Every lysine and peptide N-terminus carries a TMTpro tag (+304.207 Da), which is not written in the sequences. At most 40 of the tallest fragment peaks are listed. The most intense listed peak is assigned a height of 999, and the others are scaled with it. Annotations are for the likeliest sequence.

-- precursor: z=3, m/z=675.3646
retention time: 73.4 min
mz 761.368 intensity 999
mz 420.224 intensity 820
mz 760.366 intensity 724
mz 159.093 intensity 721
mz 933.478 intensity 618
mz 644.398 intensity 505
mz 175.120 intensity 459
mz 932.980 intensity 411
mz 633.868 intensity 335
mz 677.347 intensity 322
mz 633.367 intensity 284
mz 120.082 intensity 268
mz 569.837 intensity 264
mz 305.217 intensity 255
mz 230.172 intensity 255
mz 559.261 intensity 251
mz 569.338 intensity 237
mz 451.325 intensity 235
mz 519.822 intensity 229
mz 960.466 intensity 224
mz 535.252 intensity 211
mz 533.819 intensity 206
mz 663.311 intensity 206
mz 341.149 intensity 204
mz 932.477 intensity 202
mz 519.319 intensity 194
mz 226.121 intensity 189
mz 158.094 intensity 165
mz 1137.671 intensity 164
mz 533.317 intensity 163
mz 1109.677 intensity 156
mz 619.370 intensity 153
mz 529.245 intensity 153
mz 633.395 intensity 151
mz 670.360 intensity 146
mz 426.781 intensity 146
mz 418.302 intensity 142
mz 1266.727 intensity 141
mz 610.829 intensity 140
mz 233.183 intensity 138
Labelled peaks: {"420.224": "y(4)", "760.366": "y(7)", "159.093": "immonium W", "175.120": "y(1)", "120.082": "immonium F", "305.217": "intact tag", "535.252": "y(5)", "533.819": "b(6)^2 iso1", "663.311": "y(6)", "341.149": "int. PQD", "158.094": "y(1)-17", "533.317": "b(6)^2"}
Putative IDs:
  RLASFWAQPQDASSR: fairly high
Modified residues: only the fixed ones | Theoretical neutral mass: 2023.0560 Da | Mass error: +7.9 ppm | Explained intensity: 37% | From protein: Acylglycerol kinase, mitochondrial (Agk, Q9ESW4) | Observed mass: 2023.072 Da | Residues whose order the peaks leave open: R1-W6, A7-Q8, A12-S14

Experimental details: The sample is from Mus musculus. Sample details: run type: fraction series; material: neocortex; fraction: basic pH fraction 20. Proteins were digested with trypsin. Tandem mass spectra were obtained on Orbitrap Exploris 480 by means of HCD fragmentation.